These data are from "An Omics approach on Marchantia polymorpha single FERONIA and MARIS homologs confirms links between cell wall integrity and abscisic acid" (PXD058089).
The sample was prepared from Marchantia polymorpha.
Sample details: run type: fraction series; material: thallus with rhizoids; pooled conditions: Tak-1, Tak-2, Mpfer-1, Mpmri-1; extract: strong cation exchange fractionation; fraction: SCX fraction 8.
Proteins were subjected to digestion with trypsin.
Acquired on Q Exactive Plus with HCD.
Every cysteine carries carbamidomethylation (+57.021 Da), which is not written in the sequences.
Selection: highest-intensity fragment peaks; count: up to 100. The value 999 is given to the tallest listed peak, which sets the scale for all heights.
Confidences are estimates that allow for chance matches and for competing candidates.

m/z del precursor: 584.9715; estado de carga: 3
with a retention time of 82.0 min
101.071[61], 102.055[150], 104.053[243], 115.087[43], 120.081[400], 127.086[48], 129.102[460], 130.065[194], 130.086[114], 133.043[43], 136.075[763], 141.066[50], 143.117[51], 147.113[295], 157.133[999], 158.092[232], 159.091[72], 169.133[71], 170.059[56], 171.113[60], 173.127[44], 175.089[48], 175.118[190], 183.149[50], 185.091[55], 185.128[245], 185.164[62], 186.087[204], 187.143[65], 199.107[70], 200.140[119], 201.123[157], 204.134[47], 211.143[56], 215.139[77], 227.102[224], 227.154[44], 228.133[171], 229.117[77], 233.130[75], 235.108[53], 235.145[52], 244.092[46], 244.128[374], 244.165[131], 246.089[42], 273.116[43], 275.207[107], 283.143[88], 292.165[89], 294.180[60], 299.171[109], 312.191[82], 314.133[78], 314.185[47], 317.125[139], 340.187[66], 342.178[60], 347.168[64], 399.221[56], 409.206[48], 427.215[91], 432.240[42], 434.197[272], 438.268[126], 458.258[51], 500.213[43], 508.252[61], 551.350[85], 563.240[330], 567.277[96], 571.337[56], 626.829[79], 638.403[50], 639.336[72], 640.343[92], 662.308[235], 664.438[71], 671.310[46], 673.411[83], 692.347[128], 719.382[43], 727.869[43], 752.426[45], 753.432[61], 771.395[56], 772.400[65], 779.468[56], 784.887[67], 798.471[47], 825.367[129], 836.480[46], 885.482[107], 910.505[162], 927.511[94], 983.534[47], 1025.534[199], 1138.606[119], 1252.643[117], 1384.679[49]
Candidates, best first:
- ALNAMNLDMDIIYKK (99%)
Modified residues: none
Chemical formula: C77H129N19O23S2
Calculated monoisotopic mass: 1751.8950 Da
Matched intensity: 39%
Backbone bonds with an ion: 13 of 14
Neutral mass: 1751.893 Da
Stretches of unproven order: A1-L2
Explained peaks: imm M = 104.05, y1-H2O = 129.10, y1-NH3 = 130.09, imm Y = 136.08, y1 = 147.11, a2 = 157.13, b2 = 185.13, y2 = 275.21, b3 = 299.17, internal NAM = 317.13, y3 = 438.27, y4 = 551.35, y10^2 = 626.83, y5 = 664.44, y11^2 = 692.35, y12^2 = 727.87, y6 = 779.47, y13^2 = 784.89, y7 = 910.51, y8 = 1025.53, y9 = 1138.61, y10 = 1252.64